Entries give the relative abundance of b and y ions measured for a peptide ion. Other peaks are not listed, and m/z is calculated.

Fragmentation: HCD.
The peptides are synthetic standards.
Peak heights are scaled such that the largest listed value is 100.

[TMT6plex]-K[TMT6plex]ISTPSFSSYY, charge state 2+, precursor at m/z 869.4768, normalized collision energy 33
182.081	13	y1
345.145	29	y2
432.177	3	y3
493.326	3	b5++
536.842	63	b6++
587.428	28	b1
610.376	67	b7++
653.892	100	b8++
697.408	94	b9++
700.512	19	b2
778.940	22	b10++
787.544	19	b3
850.362	8	y7
888.592	40	b4
1072.677	10	b6
1219.745	9	b7
1306.777	9	b8
1393.809	5	b9

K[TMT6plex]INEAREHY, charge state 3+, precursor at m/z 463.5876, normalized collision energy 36
182.081	63	y1
319.140	27	y2
471.290	37	b6++
471.349	100	b2
535.811	50	b7++
585.392	47	b3
604.341	30	b8++
675.321	44	y5
714.435	32	b4
804.363	58	y6
918.406	86	y7

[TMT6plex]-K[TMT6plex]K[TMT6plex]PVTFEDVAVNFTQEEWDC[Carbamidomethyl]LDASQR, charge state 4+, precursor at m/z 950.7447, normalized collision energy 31
175.119	12	y1
303.178	11	y2
390.210	31	y3
425.198	1	y7++
461.247	39	y4
472.847	3	b2++
545.002	17	b8+++
570.907	3	b4++
575.751	4	y9++
576.274	41	y5
578.025	20	b9+++
587.428	2	b1
601.704	52	b10+++
621.431	3	b5++
634.727	26	b11+++
672.741	44	b12+++
689.358	18	y6
694.965	3	b6++
721.764	21	b13+++
755.447	16	b14+++
759.487	6	b7++
768.823	1	y12++
798.133	7	b15+++
817.000	42	b8++
841.147	19	b16+++
849.388	40	y7
866.534	42	b9++
884.161	9	b17+++
902.053	100	b10++
944.686	2	b2
964.415	65	y8
984.530	4	b19+++
1008.608	85	b12++
1037.874	2	b20+++
1082.143	32	b13++
1113.911	1	b22+++
1132.667	23	b14++
1140.807	1	b4
1150.495	56	y9
1196.696	10	b15++
1261.217	10	b16++
1279.537	29	y10
1325.738	16	b17++
1408.580	20	y11
1476.292	2	b19++
1536.638	9	y12
1637.686	6	y13

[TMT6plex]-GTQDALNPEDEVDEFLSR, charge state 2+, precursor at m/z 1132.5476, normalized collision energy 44
175.119	27	y1
262.151	8	y2
287.192	13	b1
375.235	6	y3
388.239	13	b2
516.298	12	b3
522.303	19	y4
631.325	100	b4
651.346	38	y5
702.362	38	b5
766.373	3	y6
815.446	12	b6
865.441	6	y7
929.489	23	b7
994.484	16	y8
1109.511	5	y9
1155.584	1	b9
1238.554	1	y10
1335.606	7	y11
1449.649	2	y12
1562.733	1	y13
1633.770	3	y14

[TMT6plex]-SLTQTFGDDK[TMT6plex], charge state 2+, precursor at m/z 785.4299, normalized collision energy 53
317.202	100	b1
376.276	21	y1
430.286	24	b2
491.303	5	y2
531.334	11	b3
659.393	4	b4
663.351	1	y4

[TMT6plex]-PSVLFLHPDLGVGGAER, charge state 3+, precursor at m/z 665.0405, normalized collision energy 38
175.119	19	y1
414.255	5	b2
432.220	3	y4
485.751	9	y10++
489.242	17	y5
512.313	10	b7++
513.323	25	b3
554.281	5	y11++
588.310	6	y6
618.353	9	b9++
626.407	57	b4
645.331	30	y7
674.895	2	b10++
703.406	5	b11++
752.940	3	b12++
758.416	51	y8
773.476	100	b5
809.961	3	b14++
873.442	19	y9
886.560	68	b6
970.495	93	y10
1023.619	6	b7
1107.554	4	y11
1220.638	1	y12

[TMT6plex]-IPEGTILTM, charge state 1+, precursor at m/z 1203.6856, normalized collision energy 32
343.254	100	b1
440.307	6	b2
569.350	25	b3
626.371	10	b4
727.419	55	b5
840.503	53	b6
861.439	69	y8
953.587	55	b7
1054.635	24	b8

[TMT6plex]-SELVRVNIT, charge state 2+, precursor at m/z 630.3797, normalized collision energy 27
407.753	20	b5++
446.245	20	b2
514.309	40	b7++
570.851	100	b8++
658.397	40	b4
814.515	40	y7